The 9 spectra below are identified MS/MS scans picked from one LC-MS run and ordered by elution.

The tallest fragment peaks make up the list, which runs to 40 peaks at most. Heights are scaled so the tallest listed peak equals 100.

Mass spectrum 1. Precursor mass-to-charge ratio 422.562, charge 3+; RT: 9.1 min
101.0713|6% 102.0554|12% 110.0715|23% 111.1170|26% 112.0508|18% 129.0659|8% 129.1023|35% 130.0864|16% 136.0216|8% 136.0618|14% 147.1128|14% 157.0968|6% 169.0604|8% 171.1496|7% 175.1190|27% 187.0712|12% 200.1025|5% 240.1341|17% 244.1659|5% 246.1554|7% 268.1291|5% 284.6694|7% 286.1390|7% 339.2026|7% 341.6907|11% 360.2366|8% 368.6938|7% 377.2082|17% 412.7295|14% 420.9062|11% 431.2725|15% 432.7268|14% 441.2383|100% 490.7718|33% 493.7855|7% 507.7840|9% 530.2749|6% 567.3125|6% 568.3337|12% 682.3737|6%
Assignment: EGVVGAANHAGKR
Estimated probability: 0.99
Peak identities:
101.0713  internal GA-CO
102.0554  a1
110.0715  imm. H
129.0659  internal GA
129.1023  internal GV-CO
157.0968  internal GV
169.0604  b2-H2O
175.1190  y1
187.0712  b2
200.1025  internal GAA
268.1291  b3-H2O
284.6694  y5^2+
286.1390  b3
341.6907  y6^2+
360.2366  y3
368.6938  y7-NH3^2+
377.2082  y7^2+
412.7295  y8^2+
431.2725  y4
432.7268  y9-NH3^2+
441.2383  y9^2+
490.7718  y10^2+
568.3337  y5
682.3737  y6

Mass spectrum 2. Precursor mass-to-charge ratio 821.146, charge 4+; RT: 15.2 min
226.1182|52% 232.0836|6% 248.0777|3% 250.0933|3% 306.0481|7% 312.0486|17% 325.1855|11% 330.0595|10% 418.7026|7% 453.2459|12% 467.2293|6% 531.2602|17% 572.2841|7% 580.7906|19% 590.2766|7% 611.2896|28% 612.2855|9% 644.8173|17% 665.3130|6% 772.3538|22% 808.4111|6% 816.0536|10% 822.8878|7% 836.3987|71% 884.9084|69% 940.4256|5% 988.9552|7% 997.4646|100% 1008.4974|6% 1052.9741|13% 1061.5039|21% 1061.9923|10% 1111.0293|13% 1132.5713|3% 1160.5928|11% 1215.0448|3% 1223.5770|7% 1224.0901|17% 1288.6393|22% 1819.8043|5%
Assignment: GGDRPQPQPQVQPQPQPEQQGGSGWNRGDR
Estimated probability: 0.90
Peak identities:
226.1182  internal PQ
325.1855  internal PQV
418.7026  b8^2+
453.2459  internal QPQV
467.2293  b9^2+
531.2602  b10^2+
572.2841  b11-NH3^2+
580.7906  b11^2+
590.2766  y16^3+
611.2896  b6
644.8173  b12^2+
665.3130  y18^3+
772.3538  y14^2+
816.0536  y22^3+
836.3987  b8
884.9084  y16^2+
940.4256  y17-NH3^2+
988.9552  y18-NH3^2+
997.4646  y18^2+
1052.9741  y19-NH3^2+
1061.5039  b10
1111.0293  b20^2+
1160.5928  b11
1223.5770  y22^2+
1288.6393  b12

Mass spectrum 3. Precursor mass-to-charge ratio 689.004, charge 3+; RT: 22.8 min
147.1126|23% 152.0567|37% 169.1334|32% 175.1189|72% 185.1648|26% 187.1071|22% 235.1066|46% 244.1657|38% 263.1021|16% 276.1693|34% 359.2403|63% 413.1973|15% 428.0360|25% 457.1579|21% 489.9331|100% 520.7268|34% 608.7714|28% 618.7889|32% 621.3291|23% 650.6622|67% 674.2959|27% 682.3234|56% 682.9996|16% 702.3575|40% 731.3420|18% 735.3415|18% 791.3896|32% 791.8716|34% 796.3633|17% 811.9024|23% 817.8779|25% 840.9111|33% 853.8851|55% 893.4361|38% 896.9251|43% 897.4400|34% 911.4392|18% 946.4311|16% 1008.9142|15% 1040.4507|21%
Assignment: DFYGDARPIRGDMPDLAR
Estimated probability: 0.90
Peak identities:
175.1189  y1
235.1066  a2
263.1021  b2
359.2403  y3
650.6622  y17^3+
682.3234  b12^2+
682.9996  parent-H2O^3+
702.3575  y6
796.3633  b14^2+
811.9024  y15-NH3^2+
853.8851  b15^2+
893.4361  y16-NH3^2+

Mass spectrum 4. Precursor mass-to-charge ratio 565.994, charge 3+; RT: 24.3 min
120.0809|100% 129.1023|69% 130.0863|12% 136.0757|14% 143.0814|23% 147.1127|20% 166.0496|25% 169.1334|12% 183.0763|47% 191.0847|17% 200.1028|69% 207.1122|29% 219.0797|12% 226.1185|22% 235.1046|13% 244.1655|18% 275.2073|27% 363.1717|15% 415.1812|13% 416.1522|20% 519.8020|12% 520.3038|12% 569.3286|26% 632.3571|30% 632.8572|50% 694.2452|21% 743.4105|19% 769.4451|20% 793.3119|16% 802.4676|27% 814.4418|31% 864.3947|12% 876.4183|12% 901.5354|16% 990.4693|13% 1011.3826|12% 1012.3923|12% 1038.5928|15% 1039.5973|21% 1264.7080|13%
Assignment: RIIDSTGALSLPEVPK
Estimated probability: 0.90
Peak identities:
129.1023  y1-H2O
130.0863  y1-NH3
147.1127  y1
244.1655  y2
569.3286  y5
743.4105  b7
769.4451  y7
814.4418  b8

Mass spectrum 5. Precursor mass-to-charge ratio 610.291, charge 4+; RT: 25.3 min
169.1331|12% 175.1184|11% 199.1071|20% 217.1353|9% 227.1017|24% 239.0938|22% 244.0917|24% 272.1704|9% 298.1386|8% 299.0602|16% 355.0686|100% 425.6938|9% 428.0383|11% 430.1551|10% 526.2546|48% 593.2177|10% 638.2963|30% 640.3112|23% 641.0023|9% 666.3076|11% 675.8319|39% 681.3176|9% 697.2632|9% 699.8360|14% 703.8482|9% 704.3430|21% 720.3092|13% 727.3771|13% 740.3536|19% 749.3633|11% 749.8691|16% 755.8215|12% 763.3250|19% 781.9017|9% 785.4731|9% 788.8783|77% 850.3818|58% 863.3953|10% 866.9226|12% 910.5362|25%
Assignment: DQADYIGVPEAGPFKPDHYRY
Estimated probability: 0.99
Peak identities:
199.1071  internal PE-CO
227.1017  internal PE
244.0917  b2
298.1386  internal PEA
425.6938  y6^2+
430.1551  b4
526.2546  y13^3+
593.2177  b5
638.2963  y4
640.3112  y10^2+
675.8319  y11^2+
740.3536  y12^2+
763.3250  b7
788.8783  y13^2+
850.3818  y6
866.9226  y15^2+

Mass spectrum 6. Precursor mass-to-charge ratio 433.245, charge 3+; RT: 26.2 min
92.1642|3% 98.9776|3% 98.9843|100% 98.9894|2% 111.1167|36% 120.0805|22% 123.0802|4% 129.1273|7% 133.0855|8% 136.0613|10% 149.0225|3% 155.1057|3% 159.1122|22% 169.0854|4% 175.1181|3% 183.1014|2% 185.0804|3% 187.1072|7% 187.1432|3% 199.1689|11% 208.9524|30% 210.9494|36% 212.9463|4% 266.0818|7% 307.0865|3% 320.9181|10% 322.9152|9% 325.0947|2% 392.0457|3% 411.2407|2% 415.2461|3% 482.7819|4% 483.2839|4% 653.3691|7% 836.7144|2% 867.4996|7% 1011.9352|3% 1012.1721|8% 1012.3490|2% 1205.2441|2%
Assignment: SVFPTILEHVR
Estimated probability: 0.98
Peak identities:
120.0805  imm. F
159.1122  a2
175.1181  y1
187.1072  b2
411.2407  y3
482.7819  y8^2+
483.2839  y8^2+ 13C
653.3691  y5
867.4996  y7

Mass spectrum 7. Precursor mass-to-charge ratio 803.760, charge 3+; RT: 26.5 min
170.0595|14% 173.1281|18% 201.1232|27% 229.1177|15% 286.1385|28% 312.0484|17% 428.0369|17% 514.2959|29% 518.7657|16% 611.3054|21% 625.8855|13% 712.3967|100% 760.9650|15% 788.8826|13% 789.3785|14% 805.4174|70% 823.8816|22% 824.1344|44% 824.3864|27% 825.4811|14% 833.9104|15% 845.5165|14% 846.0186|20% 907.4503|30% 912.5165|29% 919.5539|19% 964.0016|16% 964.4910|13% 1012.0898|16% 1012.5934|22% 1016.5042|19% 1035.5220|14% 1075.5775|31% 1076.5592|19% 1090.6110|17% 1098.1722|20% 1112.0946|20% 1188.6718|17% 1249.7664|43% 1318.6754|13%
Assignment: WPAERPDQIQLYSLPTPNGVK
Estimated probability: 0.90
Peak identities:
514.2959  y5
611.3054  b10^2+
712.3967  y7
825.4811  y8
912.5165  y9
1075.5775  y10
1112.0946  y20^2+
1188.6718  y11

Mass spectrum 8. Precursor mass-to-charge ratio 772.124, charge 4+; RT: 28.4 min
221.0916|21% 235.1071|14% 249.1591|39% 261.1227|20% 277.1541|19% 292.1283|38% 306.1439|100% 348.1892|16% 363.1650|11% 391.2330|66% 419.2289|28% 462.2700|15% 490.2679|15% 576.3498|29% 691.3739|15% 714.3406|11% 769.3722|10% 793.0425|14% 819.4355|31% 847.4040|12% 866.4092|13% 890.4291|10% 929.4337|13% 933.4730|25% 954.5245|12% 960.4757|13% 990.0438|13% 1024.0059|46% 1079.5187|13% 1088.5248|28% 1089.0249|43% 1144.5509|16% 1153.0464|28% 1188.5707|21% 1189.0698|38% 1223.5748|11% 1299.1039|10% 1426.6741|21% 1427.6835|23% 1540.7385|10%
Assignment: AAYLAGYAEEGALEHIGFGTMNGADGKPFK
Estimated probability: 0.90
Peak identities:
221.0916  internal GY
235.1071  internal AY
277.1541  y2-NH3
292.1283  internal AGY
306.1439  b3
348.1892  internal AYL
363.1650  internal AGYA
391.2330  y3
419.2289  b4
462.2700  a5
490.2679  b5
576.3498  y5
691.3739  y6
819.4355  y8
933.4730  y9
1024.0059  y20^2+
1079.5187  y21-H2O^2+
1088.5248  y21^2+
1089.0249  y21^2+ 13C
1153.0464  y22^2+
1188.5707  y23^2+
1189.0698  y23^2+ 13C
1426.6741  y14
1427.6835  y14 13C

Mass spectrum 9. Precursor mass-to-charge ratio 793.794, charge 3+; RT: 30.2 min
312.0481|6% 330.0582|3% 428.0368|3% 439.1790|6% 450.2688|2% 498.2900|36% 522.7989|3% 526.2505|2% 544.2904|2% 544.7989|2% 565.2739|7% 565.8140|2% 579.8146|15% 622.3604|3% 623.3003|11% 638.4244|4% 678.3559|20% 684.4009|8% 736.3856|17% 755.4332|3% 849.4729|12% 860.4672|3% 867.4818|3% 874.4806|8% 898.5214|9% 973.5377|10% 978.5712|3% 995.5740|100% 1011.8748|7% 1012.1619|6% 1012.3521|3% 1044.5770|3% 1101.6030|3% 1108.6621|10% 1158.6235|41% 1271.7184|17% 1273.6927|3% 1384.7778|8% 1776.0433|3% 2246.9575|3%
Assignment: AEGLGHIPVVAGGIIPPEDALILK
Estimated probability: 0.90
Peak identities:
439.1790  internal PPED
498.2900  y9^2+
522.7989  b11^2+
526.2505  internal PEDAL
565.2739  b6
579.8146  b13^2+
623.3003  internal PPEDAL
678.3559  b7
874.4806  b9
898.5214  y8
973.5377  b10
995.5740  y9
1044.5770  b11
1101.6030  b12
1108.6621  y10
1158.6235  b13
1271.7184  b14
1384.7778  b15

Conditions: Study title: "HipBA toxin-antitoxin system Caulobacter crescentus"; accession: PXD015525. The specimen is from Caulobacter vibrioides NA1000. The digest was prepared with trypsin. Instrument: Q Exactive; fragmentation: HCD.